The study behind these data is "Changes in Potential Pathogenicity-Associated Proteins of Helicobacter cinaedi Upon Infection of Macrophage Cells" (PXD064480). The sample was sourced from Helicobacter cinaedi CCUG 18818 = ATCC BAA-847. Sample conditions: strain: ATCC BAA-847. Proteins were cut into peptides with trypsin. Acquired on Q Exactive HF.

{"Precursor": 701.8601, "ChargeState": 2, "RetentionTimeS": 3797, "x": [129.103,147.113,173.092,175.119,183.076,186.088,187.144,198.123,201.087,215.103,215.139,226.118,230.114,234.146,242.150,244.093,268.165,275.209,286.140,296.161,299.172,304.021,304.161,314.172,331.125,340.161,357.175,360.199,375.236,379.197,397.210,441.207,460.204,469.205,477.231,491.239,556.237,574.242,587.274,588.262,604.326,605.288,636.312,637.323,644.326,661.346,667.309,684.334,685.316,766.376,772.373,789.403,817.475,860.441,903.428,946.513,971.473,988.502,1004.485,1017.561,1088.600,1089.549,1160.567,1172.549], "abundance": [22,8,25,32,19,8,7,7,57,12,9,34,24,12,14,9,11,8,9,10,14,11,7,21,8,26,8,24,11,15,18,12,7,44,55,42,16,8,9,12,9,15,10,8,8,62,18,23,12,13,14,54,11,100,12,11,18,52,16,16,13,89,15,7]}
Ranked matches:
* EAITQAQGIMGQR, very high, 99%
Mods: none
Molecular formula: C57H99N19O20S
Error: +1.6 ppm
Backbone bonds with an ion: 10 of 12
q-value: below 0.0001
Fragment assignments:
- a2, 173.092
- y1, 175.119
- b2-H2O, 183.076
- internal QG, 186.088
- internal IT-CO, 187.144
- b2, 201.087
- internal IT, 215.139
- internal TQ, 230.114
- b3-H2O, 296.161
- internal QGI, 299.172
- b3, 314.172
- y3, 360.199
- b4-H2O, 397.210
- y4, 491.239
- y5, 604.326
- y6, 661.346
- y7-NH3, 772.373
- y7, 789.403
- y8, 860.441
- y9-NH3, 971.473
- y9, 988.502
- y10, 1089.549